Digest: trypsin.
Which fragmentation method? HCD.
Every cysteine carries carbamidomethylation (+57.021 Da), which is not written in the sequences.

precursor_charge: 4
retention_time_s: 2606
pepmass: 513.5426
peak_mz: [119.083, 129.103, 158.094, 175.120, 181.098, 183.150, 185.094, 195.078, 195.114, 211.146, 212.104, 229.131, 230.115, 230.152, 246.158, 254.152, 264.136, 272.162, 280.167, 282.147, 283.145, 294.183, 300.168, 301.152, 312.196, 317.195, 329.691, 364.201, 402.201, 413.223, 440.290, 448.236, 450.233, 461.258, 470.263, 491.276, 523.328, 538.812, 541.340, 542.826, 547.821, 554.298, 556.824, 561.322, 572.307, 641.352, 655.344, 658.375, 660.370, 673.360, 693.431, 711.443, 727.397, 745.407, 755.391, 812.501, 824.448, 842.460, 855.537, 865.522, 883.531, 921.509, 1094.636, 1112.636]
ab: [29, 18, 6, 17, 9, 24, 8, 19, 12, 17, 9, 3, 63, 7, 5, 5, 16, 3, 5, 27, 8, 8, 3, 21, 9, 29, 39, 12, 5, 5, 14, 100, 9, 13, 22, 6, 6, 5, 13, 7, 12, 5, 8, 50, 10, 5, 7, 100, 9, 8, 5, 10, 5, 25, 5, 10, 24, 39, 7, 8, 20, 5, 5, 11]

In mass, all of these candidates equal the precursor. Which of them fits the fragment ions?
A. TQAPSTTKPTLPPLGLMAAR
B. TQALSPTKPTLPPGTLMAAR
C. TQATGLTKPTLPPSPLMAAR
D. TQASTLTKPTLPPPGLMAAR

Answer C: TQATGLTKPTLPPSPLMAAR.

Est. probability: 0.99
Matched peaks: y1 175.120 | y2 246.158 | y3 317.195 | y4 448.236 | y5 561.322 | y6 658.375 | y6^2+ 329.691 | y7 745.407 | y8 842.460 | y9^2+ 470.263 | b2 230.115 | b3 301.152 | b4 402.201 | b6 572.307 | b7 673.360 | b11 1112.636 | b11^2+ 556.824 | y1-NH3 158.094 | y2-NH3 229.131 | y3-NH3 300.168 | y6-NH3 641.352 | y7-H2O 727.397 | y7-H2O^2+ 364.201 | y8-H2O 824.448 | y8-NH3^2+ 413.223 | y9-H2O 921.509 | y9-H2O^2+ 461.258 | b2-H2O 212.104 | b3-H2O 283.145 | b6-H2O 554.298 | b7-H2O 655.344 | b10-H2O^2+ 491.276 | b11-H2O 1094.636 | b11-H2O^2+ 547.821 | LP-CO internal 183.150 | PS internal 185.094 | PP internal 195.114 | LP internal 211.146 | TK internal 230.152 | TGL-H2O internal 254.152 | PPS-H2O internal 264.136 | TGL internal 272.162 | PPS internal 282.147 | PTL-H2O internal 294.183 | PTL internal 312.196 | LTKP internal 440.290